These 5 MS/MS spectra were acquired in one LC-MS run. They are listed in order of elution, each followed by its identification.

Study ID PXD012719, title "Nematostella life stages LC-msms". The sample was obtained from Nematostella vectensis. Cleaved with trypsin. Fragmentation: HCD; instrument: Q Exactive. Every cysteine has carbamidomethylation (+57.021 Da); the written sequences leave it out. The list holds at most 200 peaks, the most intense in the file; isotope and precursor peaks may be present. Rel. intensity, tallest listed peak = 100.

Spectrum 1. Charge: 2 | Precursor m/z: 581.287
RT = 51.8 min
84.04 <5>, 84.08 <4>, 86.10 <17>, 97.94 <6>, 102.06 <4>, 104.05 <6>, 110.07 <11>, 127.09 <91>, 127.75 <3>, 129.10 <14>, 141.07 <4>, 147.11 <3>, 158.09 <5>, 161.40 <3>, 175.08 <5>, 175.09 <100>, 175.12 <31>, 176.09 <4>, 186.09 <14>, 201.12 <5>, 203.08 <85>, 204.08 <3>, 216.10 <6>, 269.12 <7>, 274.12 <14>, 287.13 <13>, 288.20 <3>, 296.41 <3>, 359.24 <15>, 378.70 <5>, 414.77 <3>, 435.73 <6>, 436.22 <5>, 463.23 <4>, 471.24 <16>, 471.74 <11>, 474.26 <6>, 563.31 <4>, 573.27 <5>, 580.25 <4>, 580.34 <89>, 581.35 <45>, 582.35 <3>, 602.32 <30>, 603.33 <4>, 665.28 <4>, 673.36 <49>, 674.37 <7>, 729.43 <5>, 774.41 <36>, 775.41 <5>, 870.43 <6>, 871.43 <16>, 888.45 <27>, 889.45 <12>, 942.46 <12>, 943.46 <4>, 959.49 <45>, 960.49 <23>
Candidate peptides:
* AMANTAQN[Deamidated]ALR - secure
Matched intensity: 66% | Cleavages seen: 9 of 10
Fragment annotation: 84.04 (imm. Q-NH3), 86.10 (imm. L/I), 104.05 (imm. M), 158.09 (y1-NH3), 175.09 (a2), 175.12 (y1), 176.09 (a2 iso1), 186.09 (int(AN)), 203.08 (b2), 216.10 (int(NT)), 269.12 (int(ANT-H2O)), 274.12 (b3), 287.13 (int(ANT)), 288.20 (y2), 359.24 (y3), 378.70 (y7-H2O^2+), 435.73 (y8-H2O^2+), 436.22 (y8-NH3^2+), 471.24 (y9-H2O^2+), 471.74 (y9-NH3^2+), 474.26 (y4), 602.32 (y5), 603.33 (y5 iso1), 673.36 (y6), 674.37 (y6 iso1), 774.41 (y7), 775.41 (y7 iso1), 871.43 (y8-NH3), 888.45 (y8), 889.45 (y8 iso1), 942.46 (y9-NH3), 943.46 (y9-NH3 iso1), 959.49 (y9), 960.49 (y9 iso1)

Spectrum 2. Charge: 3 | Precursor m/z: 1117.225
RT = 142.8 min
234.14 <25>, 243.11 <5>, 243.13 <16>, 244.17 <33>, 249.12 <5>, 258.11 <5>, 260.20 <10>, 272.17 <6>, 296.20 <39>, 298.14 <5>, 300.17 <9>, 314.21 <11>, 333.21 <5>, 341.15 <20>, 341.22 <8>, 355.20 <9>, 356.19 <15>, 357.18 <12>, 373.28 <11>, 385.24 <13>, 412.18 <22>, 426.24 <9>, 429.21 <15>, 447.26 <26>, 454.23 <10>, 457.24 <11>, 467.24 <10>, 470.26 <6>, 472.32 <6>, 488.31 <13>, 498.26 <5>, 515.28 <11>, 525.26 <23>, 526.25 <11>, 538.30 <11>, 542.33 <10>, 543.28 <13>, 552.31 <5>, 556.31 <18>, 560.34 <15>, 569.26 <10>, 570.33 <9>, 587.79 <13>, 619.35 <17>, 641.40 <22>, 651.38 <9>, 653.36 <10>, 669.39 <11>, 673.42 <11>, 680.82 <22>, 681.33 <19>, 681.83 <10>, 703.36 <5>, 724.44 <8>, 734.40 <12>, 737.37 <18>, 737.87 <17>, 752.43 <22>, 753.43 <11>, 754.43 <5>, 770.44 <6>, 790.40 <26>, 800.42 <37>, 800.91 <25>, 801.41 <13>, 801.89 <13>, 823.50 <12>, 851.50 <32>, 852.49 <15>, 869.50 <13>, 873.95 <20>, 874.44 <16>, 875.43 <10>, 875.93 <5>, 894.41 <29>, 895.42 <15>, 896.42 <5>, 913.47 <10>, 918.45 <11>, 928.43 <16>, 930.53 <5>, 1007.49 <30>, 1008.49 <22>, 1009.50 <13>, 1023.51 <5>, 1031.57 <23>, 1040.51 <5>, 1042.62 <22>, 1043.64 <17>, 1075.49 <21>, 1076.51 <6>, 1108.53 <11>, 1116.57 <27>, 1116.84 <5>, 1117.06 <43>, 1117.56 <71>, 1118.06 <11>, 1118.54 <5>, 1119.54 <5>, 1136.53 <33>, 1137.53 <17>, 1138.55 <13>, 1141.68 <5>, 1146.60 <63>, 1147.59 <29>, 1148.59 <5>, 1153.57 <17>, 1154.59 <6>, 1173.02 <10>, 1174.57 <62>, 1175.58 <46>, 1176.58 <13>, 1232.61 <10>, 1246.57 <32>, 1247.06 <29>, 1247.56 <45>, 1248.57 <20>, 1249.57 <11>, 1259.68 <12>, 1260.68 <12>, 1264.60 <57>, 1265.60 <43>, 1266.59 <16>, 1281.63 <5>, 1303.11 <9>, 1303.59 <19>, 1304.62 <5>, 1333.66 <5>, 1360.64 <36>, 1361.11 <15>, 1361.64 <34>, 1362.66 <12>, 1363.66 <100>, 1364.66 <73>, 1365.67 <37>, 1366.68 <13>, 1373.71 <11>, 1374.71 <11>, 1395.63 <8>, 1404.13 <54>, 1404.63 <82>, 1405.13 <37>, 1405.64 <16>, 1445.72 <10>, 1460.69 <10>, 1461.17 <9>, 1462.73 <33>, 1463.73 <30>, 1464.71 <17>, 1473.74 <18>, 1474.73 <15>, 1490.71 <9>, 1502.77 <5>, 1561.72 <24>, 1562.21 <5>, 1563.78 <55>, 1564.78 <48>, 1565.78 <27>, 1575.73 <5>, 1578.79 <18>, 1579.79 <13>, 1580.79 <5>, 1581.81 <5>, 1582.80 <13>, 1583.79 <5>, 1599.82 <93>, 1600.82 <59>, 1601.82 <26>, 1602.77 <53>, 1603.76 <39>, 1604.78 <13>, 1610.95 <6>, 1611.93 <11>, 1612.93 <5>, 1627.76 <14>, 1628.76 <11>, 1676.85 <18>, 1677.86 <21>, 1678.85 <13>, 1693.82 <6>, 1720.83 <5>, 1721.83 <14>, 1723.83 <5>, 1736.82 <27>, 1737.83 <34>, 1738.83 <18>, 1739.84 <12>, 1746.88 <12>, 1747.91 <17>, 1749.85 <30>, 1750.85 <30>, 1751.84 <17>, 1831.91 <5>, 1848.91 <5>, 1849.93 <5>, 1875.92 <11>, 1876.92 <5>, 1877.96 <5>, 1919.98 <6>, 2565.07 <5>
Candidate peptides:
* YFRPSGGYFVWLEFPENIDTQELLNVSK selected as M+1 - secure
Matched intensity: 32% | Cleavages seen: 19 of 27
Fragment annotation: 234.14 (y2), 333.21 (y3), 341.15 (int(PEN)), 341.22 (int(LLN)), 357.18 (int(ENI)), 429.21 (int(WLE)), 447.26 (y4), 454.23 (int(PENI)), 467.24 (b3), 470.26 (int(ELLN)), 542.33 (y5-H2O), 560.34 (y5), 569.26 (int(PENID)), 587.79 (b10^2+), 673.42 (y6), 680.82 (b11^2+), 681.33 (b11^2+ iso1), 681.83 (b11^2+ iso2), 737.37 (b12^2+), 737.87 (b12^2+ iso1), 800.42 (y14^2+), 800.91 (y14^2+ iso1), 801.41 (y14^2+ iso2), 801.89 (b13^2+), 873.95 (y15^2+), 875.43 (b14^2+), 875.93 (b14^2+ iso1), 928.43 (b8), 930.53 (y8), 1031.57 (y9), 1075.49 (b9), 1146.60 (y10), 1147.59 (y10 iso1), 1148.59 (y10 iso2), 1174.57 (b10), 1175.58 (b10 iso1), 1176.58 (b10 iso2), 1259.68 (y11), 1260.68 (y11 iso1), 1360.64 (b11), 1361.64 (b11 iso1), 1373.71 (y12), 1374.71 (y12 iso1), 1473.74 (b12), 1502.77 (y13), 1582.80 (y14-NH3), 1583.79 (y14-NH3 iso1), 1599.82 (y14), 1600.82 (y14 iso1), 1601.82 (y14 iso2), 1602.77 (b13), 1746.88 (y15), 1749.85 (b14), 1750.85 (b14 iso1), 1751.84 (b14 iso2), 1875.92 (y16), 1876.92 (y16 iso1)

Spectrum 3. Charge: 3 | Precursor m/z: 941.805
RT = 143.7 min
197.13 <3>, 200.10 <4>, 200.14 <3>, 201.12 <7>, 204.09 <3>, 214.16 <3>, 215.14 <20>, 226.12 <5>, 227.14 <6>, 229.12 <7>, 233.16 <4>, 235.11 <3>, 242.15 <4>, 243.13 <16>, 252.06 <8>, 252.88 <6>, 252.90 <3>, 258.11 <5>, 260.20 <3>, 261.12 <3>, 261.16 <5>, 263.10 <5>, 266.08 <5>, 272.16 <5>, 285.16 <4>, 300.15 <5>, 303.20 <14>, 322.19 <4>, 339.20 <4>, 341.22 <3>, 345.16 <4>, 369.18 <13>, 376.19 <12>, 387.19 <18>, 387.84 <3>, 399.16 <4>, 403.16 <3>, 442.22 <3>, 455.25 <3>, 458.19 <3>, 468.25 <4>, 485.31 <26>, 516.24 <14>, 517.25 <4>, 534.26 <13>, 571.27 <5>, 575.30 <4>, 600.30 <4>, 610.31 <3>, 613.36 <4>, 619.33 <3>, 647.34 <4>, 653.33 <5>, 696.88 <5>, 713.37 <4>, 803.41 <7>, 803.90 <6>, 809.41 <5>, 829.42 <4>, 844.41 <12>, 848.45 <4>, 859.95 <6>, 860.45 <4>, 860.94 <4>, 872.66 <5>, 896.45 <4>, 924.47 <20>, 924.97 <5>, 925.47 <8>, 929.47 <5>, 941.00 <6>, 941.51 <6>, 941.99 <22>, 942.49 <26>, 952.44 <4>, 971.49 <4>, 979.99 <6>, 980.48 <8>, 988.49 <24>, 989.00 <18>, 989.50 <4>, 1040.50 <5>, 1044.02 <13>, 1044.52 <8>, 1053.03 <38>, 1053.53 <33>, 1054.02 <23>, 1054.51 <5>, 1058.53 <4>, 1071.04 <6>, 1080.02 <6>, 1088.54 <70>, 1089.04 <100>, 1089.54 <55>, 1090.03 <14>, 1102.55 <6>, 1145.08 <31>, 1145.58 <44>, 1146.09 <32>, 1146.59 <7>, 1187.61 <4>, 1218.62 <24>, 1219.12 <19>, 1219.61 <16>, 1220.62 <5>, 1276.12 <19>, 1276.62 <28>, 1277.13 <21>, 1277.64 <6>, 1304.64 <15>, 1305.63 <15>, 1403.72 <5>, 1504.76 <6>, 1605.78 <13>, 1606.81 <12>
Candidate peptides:
* SALDFLAEQEITTVGALRECWEGVK selected as M+1 - secure
Matched intensity: 74% | Cleavages seen: 13 of 24 | From protein: Septin-type G domain-containing protein (NEMVEDRAFT_v1g240575, A7RTI7) | Taxon: Nematostella vectensis
Fragment annotation: 197.13 (int(IT-H2O)), 201.12 (int(TV)), 215.14 (int(IT)), 229.12 (int(LD)), 233.16 (int(FL-CO)), 235.11 (int(DF-CO)), 242.15 (int(GAL)), 243.13 (int(EI)), 258.11 (int(EQ)), 261.16 (int(FL)), 263.10 (int(DF)), 272.16 (b3), 300.15 (int(ALD)), 303.20 (y3), 341.22 (int(VGAL)), 369.18 (b4-H2O), 376.19 (int(LDF)), 387.19 (b4), 458.19 (int(AEQE)), 516.24 (b5-H2O), 517.25 (b5-H2O iso1), 534.26 (b5), 647.34 (b6), 803.41 (y14^2+), 803.90 (y14^2+ iso1), 829.42 (b8-H2O), 859.95 (y15^2+), 860.45 (y15^2+ iso1), 860.94 (y15^2+ iso2), 924.47 (y16^2+), 924.97 (y16^2+ iso1), 925.47 (y16^2+ iso2), 979.99 (y17-NH3^2+), 988.49 (y17^2+), 989.00 (y17^2+ iso1), 989.50 (y17^2+ iso2), 1044.02 (y18-H2O^2+), 1044.52 (y18-H2O^2+ iso1), 1053.03 (y18^2+), 1053.53 (y18^2+ iso1), 1054.02 (y18^2+ iso2), 1054.51 (y18^2+ iso3), 1080.02 (y19-NH3^2+), 1088.54 (y19^2+), 1089.04 (y19^2+ iso1), 1089.54 (y19^2+ iso2), 1090.03 (y19^2+ iso3), 1145.08 (y20^2+), 1145.58 (y20^2+ iso1), 1146.09 (y20^2+ iso2), 1146.59 (y20^2+ iso3), 1218.62 (y21^2+), 1219.12 (y21^2+ iso1), 1276.12 (y22^2+), 1276.62 (y22^2+ iso1), 1277.13 (y22^2+ iso2), 1277.64 (y22^2+ iso3), 1304.64 (y11), 1403.72 (y12), 1504.76 (y13), 1605.78 (y14)

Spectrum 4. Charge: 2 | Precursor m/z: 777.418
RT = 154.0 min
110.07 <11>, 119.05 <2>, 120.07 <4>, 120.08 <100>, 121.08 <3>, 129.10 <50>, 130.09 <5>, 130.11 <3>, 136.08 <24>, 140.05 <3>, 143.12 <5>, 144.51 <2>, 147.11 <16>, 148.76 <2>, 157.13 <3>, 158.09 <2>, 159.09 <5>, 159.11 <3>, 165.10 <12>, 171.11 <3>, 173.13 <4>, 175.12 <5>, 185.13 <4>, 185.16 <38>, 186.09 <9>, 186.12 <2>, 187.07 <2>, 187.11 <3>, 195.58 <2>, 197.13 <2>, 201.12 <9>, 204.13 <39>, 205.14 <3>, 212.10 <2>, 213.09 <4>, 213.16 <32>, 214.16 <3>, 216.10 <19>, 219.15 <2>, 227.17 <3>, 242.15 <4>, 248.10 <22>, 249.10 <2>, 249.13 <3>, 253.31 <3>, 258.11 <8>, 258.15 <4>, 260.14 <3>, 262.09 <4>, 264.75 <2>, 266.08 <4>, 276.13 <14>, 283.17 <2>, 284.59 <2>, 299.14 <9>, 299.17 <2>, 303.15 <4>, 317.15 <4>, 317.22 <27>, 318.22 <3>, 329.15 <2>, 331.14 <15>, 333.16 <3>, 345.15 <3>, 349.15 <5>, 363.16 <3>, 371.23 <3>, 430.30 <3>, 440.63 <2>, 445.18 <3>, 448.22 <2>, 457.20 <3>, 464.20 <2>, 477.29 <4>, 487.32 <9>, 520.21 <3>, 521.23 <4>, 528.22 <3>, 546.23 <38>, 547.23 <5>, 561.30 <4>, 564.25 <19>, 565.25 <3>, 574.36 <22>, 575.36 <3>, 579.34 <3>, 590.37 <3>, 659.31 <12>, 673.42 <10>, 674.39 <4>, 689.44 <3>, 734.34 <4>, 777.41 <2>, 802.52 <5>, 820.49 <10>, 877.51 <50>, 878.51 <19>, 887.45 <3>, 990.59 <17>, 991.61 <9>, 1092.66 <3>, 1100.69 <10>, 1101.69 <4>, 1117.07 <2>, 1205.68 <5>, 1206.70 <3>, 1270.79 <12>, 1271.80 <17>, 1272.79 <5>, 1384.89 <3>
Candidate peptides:
* [Carbamyl]-GFTNTLGFVSGIIGK - probable
Matched intensity: 62% | Cleavages seen: 12 of 14 | From protein: Uncharacterized protein (NEMVEDRAFT_v1g243071, A7S5U8) | Taxon: Nematostella vectensis
Fragment annotation: 120.08 (imm. F), 121.08 (imm. F iso1), 129.10 (y1-H2O), 130.09 (y1-NH3), 130.11 (y1-H2O iso1), 143.12 (int(LG-CO)), 147.11 (y1), 171.11 (int(LG)), 186.12 (y2-H2O), 187.11 (y2-NH3), 204.13 (y2), 205.14 (y2 iso1), 216.10 (int(TN)), 227.17 (int(II)), 248.10 (b2), 249.10 (b2 iso1), 258.15 (int(SGI)), 299.14 (int(TNT-H2O)), 317.15 (int(TNT)), 317.22 (y3), 318.22 (y3 iso1), 331.14 (b3-H2O), 345.15 (int(FTN-H2O)), 349.15 (b3), 363.16 (int(FTN)), 371.23 (int(SGII)), 430.30 (y4), 445.18 (b4-H2O), 487.32 (y5), 546.23 (b5-H2O), 547.23 (b5-H2O iso1), 564.25 (b5), 565.25 (b5 iso1), 574.36 (y6), 575.36 (y6 iso1), 659.31 (b6-H2O), 673.42 (y7), 734.34 (b7), 777.41 (parent^2+), 820.49 (y8), 877.51 (y9), 878.51 (y9 iso1), 990.59 (y10), 1205.68 (y12)

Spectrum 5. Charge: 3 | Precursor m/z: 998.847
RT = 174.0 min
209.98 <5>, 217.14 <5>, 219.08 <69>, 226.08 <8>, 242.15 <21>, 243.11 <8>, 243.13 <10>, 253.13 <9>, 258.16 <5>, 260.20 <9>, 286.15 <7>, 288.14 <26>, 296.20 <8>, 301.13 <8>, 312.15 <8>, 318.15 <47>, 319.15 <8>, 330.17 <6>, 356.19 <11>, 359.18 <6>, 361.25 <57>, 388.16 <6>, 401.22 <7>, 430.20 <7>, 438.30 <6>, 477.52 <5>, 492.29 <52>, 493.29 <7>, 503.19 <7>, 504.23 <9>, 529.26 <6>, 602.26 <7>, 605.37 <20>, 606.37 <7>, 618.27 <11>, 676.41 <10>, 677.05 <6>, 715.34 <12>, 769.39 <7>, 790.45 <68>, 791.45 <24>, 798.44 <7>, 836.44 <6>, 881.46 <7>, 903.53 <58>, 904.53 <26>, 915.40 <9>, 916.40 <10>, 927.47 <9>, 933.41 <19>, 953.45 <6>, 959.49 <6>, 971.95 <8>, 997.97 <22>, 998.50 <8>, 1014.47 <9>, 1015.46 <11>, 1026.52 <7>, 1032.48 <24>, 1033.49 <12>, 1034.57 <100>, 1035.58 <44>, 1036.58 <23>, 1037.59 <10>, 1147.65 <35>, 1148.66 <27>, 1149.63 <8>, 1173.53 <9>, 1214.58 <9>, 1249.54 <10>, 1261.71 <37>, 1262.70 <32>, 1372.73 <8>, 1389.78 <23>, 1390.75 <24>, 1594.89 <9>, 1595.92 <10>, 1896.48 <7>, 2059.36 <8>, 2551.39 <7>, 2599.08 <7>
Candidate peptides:
* SMVWNSDLVESLELQNLMLNALMTIK selected as M+2 - secure
Matched intensity: 73% | Cleavages seen: 17 of 25 | From protein: succinate dehydrogenase (NEMVEDRAFT_v1g113343, A7SCJ3) | Taxon: Nematostella vectensis
Fragment annotation: 219.08 (b2), 242.15 (int(LQ)), 243.11 (int(QN)), 243.13 (int(LE)), 258.16 (int(VW-CO)), 260.20 (y2), 286.15 (int(VW)), 301.13 (int(WN)), 312.15 (int(ESL-H2O)), 318.15 (b3), 319.15 (b3 iso1), 330.17 (int(ESL)), 356.19 (int(LQN)), 359.18 (int(NLM)), 361.25 (y3), 388.16 (int(WNS)), 492.29 (y4), 493.29 (y4 iso1), 503.19 (int(WNSD)), 504.23 (b4), 605.37 (y5), 618.27 (b5), 676.41 (y6), 790.45 (y7), 791.45 (y7 iso1), 903.53 (y8), 904.53 (y8 iso1), 915.40 (b8-H2O), 916.40 (b8-NH3), 933.41 (b8), 1014.47 (b9-H2O), 1015.46 (b9-NH3), 1032.48 (b9), 1033.49 (b9 iso1), 1034.57 (y9), 1035.58 (y9 iso1), 1036.58 (y9 iso2), 1037.59 (y9 iso3), 1147.65 (y10), 1148.66 (y10 iso1), 1261.71 (y11), 1372.73 (y12-NH3), 1389.78 (y12)